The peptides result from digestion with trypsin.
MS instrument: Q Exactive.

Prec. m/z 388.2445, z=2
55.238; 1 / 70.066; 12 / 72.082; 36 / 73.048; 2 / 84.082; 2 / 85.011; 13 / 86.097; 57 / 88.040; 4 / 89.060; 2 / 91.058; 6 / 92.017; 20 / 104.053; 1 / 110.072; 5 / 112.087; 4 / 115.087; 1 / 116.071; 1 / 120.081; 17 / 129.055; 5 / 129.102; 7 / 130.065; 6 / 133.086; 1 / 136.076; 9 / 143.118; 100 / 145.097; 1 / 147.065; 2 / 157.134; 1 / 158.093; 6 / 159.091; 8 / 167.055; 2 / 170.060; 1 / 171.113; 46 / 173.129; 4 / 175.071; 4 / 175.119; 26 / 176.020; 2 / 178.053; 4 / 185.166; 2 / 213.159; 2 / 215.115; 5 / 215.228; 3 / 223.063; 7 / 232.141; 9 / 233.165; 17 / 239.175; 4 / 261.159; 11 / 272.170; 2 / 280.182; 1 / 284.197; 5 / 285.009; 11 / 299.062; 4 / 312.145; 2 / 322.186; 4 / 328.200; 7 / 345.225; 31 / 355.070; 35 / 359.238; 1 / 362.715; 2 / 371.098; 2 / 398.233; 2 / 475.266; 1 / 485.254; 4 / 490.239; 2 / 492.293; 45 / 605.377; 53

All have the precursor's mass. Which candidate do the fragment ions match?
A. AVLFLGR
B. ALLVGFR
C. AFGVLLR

A
The b and y ion matches total 7 for A, 2 for B and 1 for C.

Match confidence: 0.99
Ions assigned: a(2) = 143.12 | imm(L/I) = 86.10 | y(5) = 605.38 | b(2) = 171.11 | y(4) = 492.29 | imm(V) = 72.08 | y(3) = 345.23 | y(1) = 175.12 | int LF-28 = 233.17 | imm(F) = 120.08 | int LF = 261.16 | y(2) = 232.14 | y(3)-17 = 328.20 | y(1)-17 = 158.09 | y(2)-17 = 215.12 | b(3) = 284.20 | imm(R-17) = 112.09 | int VL-28 = 185.17 | int VL = 213.16 | y(4)-17 = 475.27